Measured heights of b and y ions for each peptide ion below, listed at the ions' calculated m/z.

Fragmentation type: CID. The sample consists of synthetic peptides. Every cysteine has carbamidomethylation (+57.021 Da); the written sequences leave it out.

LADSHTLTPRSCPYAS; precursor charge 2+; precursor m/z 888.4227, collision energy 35
300.155 : 1 <b3> / 340.150 : 2 <y3> / 387.187 : 1 <b4> /
420.217 : 1 <b8^2> / 437.203 : 10 <y4> / 469.213 : 1 <y8^2> /
524.246 : 11 <b5> / 576.279 : 2 <y10^2> / 590.309 : 1 <b11^2> /
597.234 : 8 <y5> / 625.294 : 19 <b6> / 670.325 : 10 <b12^2> /
684.266 : 4 <y6> / 695.333 : 12 <y12^2> / 738.378 : 43 <b7> /
796.362 : 17 <y14^2> / 800.383 : 34 <b14^2> / 831.881 : 10 <y15^2> /
835.901 : 66 <b15^2> / 839.426 : 42 <b8> / 840.367 : 21 <y7> /
936.479 : 1 <b9> / 937.420 : 100 <y8> / 1038.467 : 68 <y9> /
1092.580 : 4 <b10> / 1151.551 : 36 <y10> / 1179.612 : 2 <b11> /
1252.599 : 40 <y11> / 1339.642 : 14 <b12> / 1389.658 : 3 <y12> /
1436.695 : 1 <b13> / 1476.690 : 1 <y13> / 1591.717 : 1 <y14> /
1599.758 : 1 <b14> / 1662.754 : 1 <y15>

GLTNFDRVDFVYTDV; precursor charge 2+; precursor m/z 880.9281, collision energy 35
272.160 : 1 <b3> / 334.161 : 6 <y3> / 386.203 : 1 <b4> /
452.238 : 1 <b8^2> / 497.224 : 29 <y4> / 509.751 : 1 <b9^2> /
533.272 : 1 <b5> / 557.282 : 1 <y9^2> / 583.285 : 2 <b10^2> /
596.293 : 7 <y5> / 614.796 : 1 <y10^2> / 632.820 : 9 <b11^2> /
648.299 : 1 <b6> / 688.330 : 1 <y11^2> / 714.351 : 12 <b12^2> /
743.361 : 5 <y6> / 745.352 : 1 <y12^2> / 764.875 : 23 <b13^2> /
795.875 : 1 <y13^2> / 804.400 : 4 <b7> / 822.389 : 26 <b14^2> /
852.417 : 1 <y14^2> / 858.388 : 5 <y7> / 903.468 : 10 <b8> /
957.456 : 1 <y8> / 1018.495 : 12 <b9> / 1113.557 : 1 <y9> /
1165.564 : 24 <b10> / 1228.584 : 1 <y10> / 1264.632 : 100 <b11> /
1375.653 : 1 <y11> / 1427.695 : 23 <b12> / 1489.696 : 1 <y12> /
1528.743 : 1 <b13> / 1590.743 : 1 <y13> / 1643.770 : 1 <b14>

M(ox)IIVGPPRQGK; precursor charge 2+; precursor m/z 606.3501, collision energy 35
204.134 : 1 <y2> / 261.127 : 23 <b2> / 293.177 : 1 <y5^2> /
332.193 : 3 <y3> / 370.214 : 7 <y7^2> / 374.211 : 56 <b3> /
419.748 : 8 <y8^2> / 440.757 : 1 <b8^2> / 473.279 : 25 <b4> /
476.290 : 32 <y9^2> / 488.294 : 4 <y4> / 530.301 : 16 <b5> /
532.832 : 10 <y10^2> / 533.297 : 11 <b10^2> / 585.347 : 16 <y5> /
627.353 : 3 <b6> / 682.399 : 56 <y6> / 724.406 : 2 <b7> /
739.421 : 100 <y7> / 838.489 : 72 <y8> / 880.507 : 6 <b8> /
951.573 : 33 <y9> / 1008.566 : 3 <b9> / 1064.657 : 7 <y10> /
1065.587 : 12 <b10>

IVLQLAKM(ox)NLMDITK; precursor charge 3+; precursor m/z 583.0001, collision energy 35
181.126 : 1 <y3^2> / 213.160 : 14 <b2> / 248.160 : 3 <y2> /
304.160 : 1 <y5^2> / 326.244 : 5 <b3> / 361.245 : 4 <y3> /
383.763 : 3 <b7^2> / 454.302 : 10 <b4> / 457.281 : 9 <b8^2> /
476.271 : 17 <y4> / 491.241 : 10 <y8^2> / 514.302 : 58 <b9^2> /
555.288 : 28 <y9^2> / 567.386 : 22 <b5> / 570.844 : 65 <b10^2> /
590.807 : 10 <y10^2> / 607.312 : 100 <y5> / 636.364 : 29 <b11^2> /
638.424 : 15 <b6> / 647.349 : 17 <y11^2> / 693.878 : 10 <b12^2> /
711.378 : 22 <y12^2> / 720.396 : 10 <y6> / 750.420 : 10 <b13^2> /
766.519 : 16 <b7> / 767.920 : 82 <y13^2> / 800.944 : 11 <b14^2> /
817.454 : 24 <y14^2> / 834.439 : 7 <y7> / 913.554 : 3 <b8> /
981.474 : 2 <y8> / 1027.597 : 8 <b9> / 1140.681 : 1 <b10> /
1271.721 : 1 <b11> / 1293.691 : 1 <y11> / 1386.748 : 1 <b12>

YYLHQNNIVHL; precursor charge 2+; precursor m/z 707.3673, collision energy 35
269.161 : 45 <y2> / 298.182 : 1 <y5^2> / 327.134 : 14 <b2> /
353.171 : 1 <b5^2> / 355.203 : 1 <y6^2> / 368.229 : 12 <y3> /
410.193 : 1 <b6^2> / 419.233 : 1 <y7^2> / 440.218 : 3 <b3> /
467.214 : 1 <b7^2> / 481.313 : 5 <y4> / 487.762 : 44 <y8^2> /
523.756 : 5 <b8^2> / 544.304 : 49 <y9^2> / 573.291 : 2 <b9^2> /
577.277 : 21 <b4> / 595.356 : 6 <y5> / 625.836 : 10 <y10^2> /
641.820 : 100 <b10^2> / 709.399 : 1 <y6> / 819.378 : 16 <b6> /
837.458 : 26 <y7> / 933.421 : 8 <b7> / 974.517 : 39 <y8> /
1046.505 : 28 <b8> / 1087.601 : 13 <y9> / 1145.574 : 95 <b9> /
1250.664 : 1 <y10> / 1282.633 : 1 <b10>

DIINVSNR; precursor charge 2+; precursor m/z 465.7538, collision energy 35
175.119 : 2 <y1> / 229.118 : 55 <b2> / 289.162 : 9 <y2> /
295.156 : 1 <y5^2> / 342.202 : 33 <b3> / 351.698 : 46 <y6^2> /
376.194 : 85 <y3> / 408.240 : 2 <y7^2> / 456.245 : 29 <b4> /
475.262 : 22 <y4> / 555.314 : 52 <b5> / 589.305 : 88 <y5> /
642.346 : 7 <b6> / 702.389 : 100 <y6> / 756.389 : 2 <b7> /
815.473 : 1 <y7>

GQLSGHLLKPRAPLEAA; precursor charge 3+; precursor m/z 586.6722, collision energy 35
186.087 : 8 <b2> / 290.135 : 1 <y3> / 299.171 : 4 <b3> /
347.188 : 1 <b7^2> / 386.203 : 2 <b4> / 403.219 : 2 <y4> /
403.730 : 2 <b8^2> / 412.735 : 1 <y8^2> / 443.225 : 1 <b5> /
467.777 : 1 <b9^2> / 476.782 : 1 <y9^2> / 500.271 : 1 <y5> /
516.303 : 1 <b10^2> / 533.324 : 8 <y10^2> / 571.309 : 3 <y6> /
580.284 : 1 <b6> / 594.354 : 1 <b11^2> / 629.873 : 1 <b12^2> /
658.396 : 2 <y12^2> / 678.399 : 2 <b13^2> / 686.907 : 11 <y13^2> /
693.368 : 1 <b7> / 727.410 : 1 <y7> / 730.423 : 57 <y14^2> /
734.941 : 17 <b14^2> / 786.965 : 95 <y15^2> / 799.462 : 100 <b15^2> /
806.452 : 5 <b8> / 824.462 : 6 <y8> / 834.981 : 57 <b16^2> /
850.994 : 1 <y16^2> / 934.547 : 1 <b9> / 952.557 : 1 <y9> /
1031.600 : 1 <b10> / 1065.641 : 1 <y10> / 1178.726 : 1 <y11> /
1258.738 : 1 <b12>

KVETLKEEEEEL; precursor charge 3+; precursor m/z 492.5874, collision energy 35
179.110 : 1 <b3^2> / 228.171 : 1 <b2> / 261.145 : 1 <y2> /
286.176 : 1 <b5^2> / 350.224 : 1 <b6^2> / 357.213 : 1 <b3> /
390.187 : 1 <y3> / 414.745 : 1 <b7^2> / 453.209 : 1 <y7^2> /
458.261 : 1 <b4> / 479.266 : 2 <b8^2> / 519.230 : 1 <y4> /
543.787 : 3 <b9^2> / 560.274 : 1 <y9^2> / 571.345 : 1 <b5> /
608.309 : 9 <b10^2> / 648.272 : 1 <y5> / 672.830 : 100 <b11^2> /
699.440 : 1 <b6> / 777.315 : 1 <y6> / 828.483 : 1 <b7> /
905.410 : 1 <y7> / 1086.568 : 1 <b9> / 1119.542 : 1 <y9>

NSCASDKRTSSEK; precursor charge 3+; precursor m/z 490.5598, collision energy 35
147.113 : 2 <y1> / 182.097 : 1 <y3^2> / 202.082 : 5 <b2> /
276.137 : 1 <y5^2> / 276.155 : 1 <y2> / 354.188 : 3 <y6^2> /
362.113 : 5 <b3> / 363.187 : 3 <y3> / 382.156 : 1 <b7^2> /
418.235 : 100 <y7^2> / 433.150 : 5 <b4> / 450.219 : 9 <y4> /
460.206 : 5 <b8^2> / 475.749 : 6 <y8^2> / 510.730 : 3 <b9^2> /
519.265 : 12 <y9^2> / 520.182 : 2 <b5> / 551.267 : 2 <y5> /
554.246 : 1 <b10^2> / 554.783 : 33 <y10^2> / 597.762 : 3 <b11^2> /
634.799 : 81 <y11^2> / 635.209 : 81 <b6> / 662.283 : 19 <b12^2> /
678.315 : 31 <y12^2> / 707.368 : 3 <y6> / 763.304 : 1 <b7> /
835.463 : 2 <y7> / 919.405 : 1 <b8> / 950.490 : 1 <y8> /
1020.453 : 1 <b9> / 1108.559 : 1 <y10>

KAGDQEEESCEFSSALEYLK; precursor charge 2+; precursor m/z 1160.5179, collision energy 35
372.188 : 22 <b4> / 423.260 : 39 <y3> / 500.246 : 6 <b5> /
552.303 : 31 <y4> / 629.289 : 18 <b6> / 632.243 : 4 <b11^2> /
665.387 : 30 <y5> / 673.818 : 1 <y11^2> / 705.778 : 3 <b12^2> /
717.334 : 2 <y12^2> / 736.424 : 27 <y6> / 749.294 : 3 <b13^2> /
758.332 : 26 <b7> / 792.810 : 6 <b14^2> / 823.456 : 28 <y7> /
828.328 : 5 <b15^2> / 846.377 : 6 <y14^2> / 884.870 : 10 <b16^2> /
887.374 : 47 <b8> / 910.488 : 63 <y8> / 910.898 : 63 <y15^2> /
949.391 : 17 <b17^2> / 974.406 : 30 <b9> / 1030.923 : 6 <b18^2> /
1032.441 : 4 <y17^2> / 1057.556 : 53 <y9> / 1060.952 : 11 <y18^2> /
1087.465 : 23 <b19^2> / 1096.470 : 46 <y19^2> / 1134.437 : 20 <b10> /
1186.599 : 32 <y10> / 1263.479 : 46 <b11> / 1346.630 : 42 <y11> /
1410.548 : 44 <b12> / 1433.662 : 100 <y12> / 1497.580 : 18 <b13> /
1562.704 : 58 <y13> / 1584.612 : 14 <b14> / 1655.649 : 36 <b15> /
1691.747 : 48 <y14> / 1768.733 : 37 <b16> / 1820.789 : 22 <y15> /
1897.776 : 41 <b17> / 1948.848 : 36 <y16>

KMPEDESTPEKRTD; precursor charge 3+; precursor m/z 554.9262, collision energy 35
196.100 : 1 <y3^2> / 235.092 : 1 <y2> / 260.143 : 3 <b2> /
260.148 : 3 <y4^2> / 301.136 : 1 <b5^2> / 324.669 : 1 <y5^2> /
357.195 : 1 <b3> / 365.657 : 1 <b6^2> / 373.196 : 6 <y6^2> /
391.194 : 1 <y3> / 409.173 : 1 <b7^2> / 423.719 : 1 <y7^2> /
467.235 : 3 <y8^2> / 486.238 : 1 <b4> / 508.224 : 1 <b9^2> /
519.289 : 2 <y4> / 531.757 : 4 <y9^2> / 572.745 : 1 <b10^2> /
589.270 : 3 <y10^2> / 601.265 : 2 <b5> / 636.792 : 1 <b11^2> /
648.331 : 1 <y5> / 653.792 : 2 <y11^2> / 702.318 : 100 <y12^2> /
714.843 : 1 <b12^2> / 730.308 : 1 <b6> / 745.384 : 5 <y6> /
765.367 : 1 <b13^2> / 767.838 : 36 <y13^2> / 817.340 : 1 <b7> /
846.432 : 1 <y7> / 918.387 : 1 <b8> / 933.464 : 1 <y8> /
1062.506 : 1 <y9> / 1144.483 : 1 <b10> / 1177.533 : 1 <y10> /
1306.576 : 1 <y11> / 1403.629 : 1 <y12>

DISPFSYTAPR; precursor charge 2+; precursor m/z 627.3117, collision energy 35
175.119 : 1 <y1> / 229.118 : 9 <b2> / 272.172 : 12 <y2> /
304.164 : 1 <y5^2> / 316.150 : 17 <b3> / 343.209 : 12 <y3> /
413.203 : 1 <b4> / 421.214 : 1 <y7^2> / 444.257 : 13 <y4> /
469.740 : 86 <y8^2> / 513.256 : 100 <y9^2> / 560.271 : 4 <b5> /
569.798 : 1 <y10^2> / 607.320 : 8 <y5> / 647.304 : 4 <b6> /
694.352 : 13 <y6> / 810.367 : 11 <b7> / 841.420 : 3 <y7> /
911.415 : 9 <b8> / 938.473 : 62 <y8> / 982.452 : 15 <b9> /
1025.505 : 43 <y9> / 1079.504 : 1 <b10>

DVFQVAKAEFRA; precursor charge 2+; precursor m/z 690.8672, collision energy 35
215.103 : 3 <b2> / 246.156 : 1 <y2> / 361.203 : 1 <y6^2> /
362.171 : 8 <b3> / 393.224 : 49 <y3> / 430.237 : 1 <b8^2> /
446.256 : 5 <y8^2> / 490.230 : 15 <b4> / 510.285 : 10 <y9^2> /
522.267 : 19 <y4> / 568.293 : 1 <b10^2> / 583.819 : 66 <y10^2> /
589.298 : 19 <b5> / 593.304 : 52 <y5> / 633.354 : 35 <y11^2> /
646.343 : 24 <b11^2> / 660.335 : 9 <b6> / 721.399 : 43 <y6> /
788.430 : 1 <b7> / 792.436 : 100 <y7> / 859.467 : 7 <b8> /
891.505 : 49 <y8> / 988.510 : 24 <b9> / 1019.563 : 15 <y9> /
1135.578 : 1 <b10> / 1166.632 : 5 <y10> / 1265.700 : 1 <y11>